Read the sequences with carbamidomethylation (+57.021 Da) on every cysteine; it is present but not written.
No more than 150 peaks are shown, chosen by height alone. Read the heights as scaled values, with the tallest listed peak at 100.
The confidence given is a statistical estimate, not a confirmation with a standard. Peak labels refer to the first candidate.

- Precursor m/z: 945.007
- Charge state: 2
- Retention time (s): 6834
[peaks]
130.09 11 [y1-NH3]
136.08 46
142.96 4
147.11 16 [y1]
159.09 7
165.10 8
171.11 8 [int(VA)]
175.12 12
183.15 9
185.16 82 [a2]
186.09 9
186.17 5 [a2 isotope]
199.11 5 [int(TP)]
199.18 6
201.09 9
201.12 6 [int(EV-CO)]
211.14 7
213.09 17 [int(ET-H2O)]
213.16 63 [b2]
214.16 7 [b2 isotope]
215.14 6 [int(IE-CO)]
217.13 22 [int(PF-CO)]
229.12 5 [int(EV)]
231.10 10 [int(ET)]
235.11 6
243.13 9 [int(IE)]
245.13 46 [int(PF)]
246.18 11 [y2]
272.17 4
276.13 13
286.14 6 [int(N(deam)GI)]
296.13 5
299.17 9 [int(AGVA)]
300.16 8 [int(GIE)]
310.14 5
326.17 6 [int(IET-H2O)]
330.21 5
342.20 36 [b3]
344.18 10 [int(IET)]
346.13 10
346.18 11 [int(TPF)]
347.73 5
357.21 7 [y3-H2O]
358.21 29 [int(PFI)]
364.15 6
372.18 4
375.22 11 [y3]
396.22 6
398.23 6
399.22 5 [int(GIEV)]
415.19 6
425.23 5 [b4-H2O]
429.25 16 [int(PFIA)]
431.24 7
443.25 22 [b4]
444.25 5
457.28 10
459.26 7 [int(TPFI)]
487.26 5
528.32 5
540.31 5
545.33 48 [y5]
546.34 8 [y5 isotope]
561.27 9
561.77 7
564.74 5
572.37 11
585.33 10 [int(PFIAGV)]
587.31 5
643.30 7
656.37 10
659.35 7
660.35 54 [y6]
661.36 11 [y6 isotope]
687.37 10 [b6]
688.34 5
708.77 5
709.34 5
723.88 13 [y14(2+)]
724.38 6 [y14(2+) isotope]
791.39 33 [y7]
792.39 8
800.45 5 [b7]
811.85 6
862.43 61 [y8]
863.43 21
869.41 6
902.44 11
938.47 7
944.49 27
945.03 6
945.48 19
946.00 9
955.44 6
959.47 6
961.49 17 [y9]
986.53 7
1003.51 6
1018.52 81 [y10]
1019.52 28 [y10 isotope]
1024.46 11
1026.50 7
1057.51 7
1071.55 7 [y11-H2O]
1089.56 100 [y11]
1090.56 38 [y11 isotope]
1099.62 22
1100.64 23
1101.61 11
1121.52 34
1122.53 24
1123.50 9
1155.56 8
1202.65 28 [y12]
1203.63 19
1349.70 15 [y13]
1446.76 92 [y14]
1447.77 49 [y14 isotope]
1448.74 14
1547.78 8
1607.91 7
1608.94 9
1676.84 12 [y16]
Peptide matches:
* VIETPFIAGVAMN(deam)GIEVK: very strong
Monoisotopic mass: 1888.0016 Da | Cleavages seen: 15 of 17 | From protein: Flotillin-like protein FloA (floA, A0ABM5LZ58) | Species: Bacillus atrophaeus

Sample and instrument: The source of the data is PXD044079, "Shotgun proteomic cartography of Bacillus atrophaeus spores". Species sampled: Bacillus atrophaeus ATCC 9372. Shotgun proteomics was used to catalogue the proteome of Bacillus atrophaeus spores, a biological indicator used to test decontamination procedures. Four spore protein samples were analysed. Conditions of this sample: strain: ATCC 9372; material: spores; extract: SDS-PAGE single band, trypsin digest. Protease for the digest: trypsin. Acquisition was done on Q Exactive HF.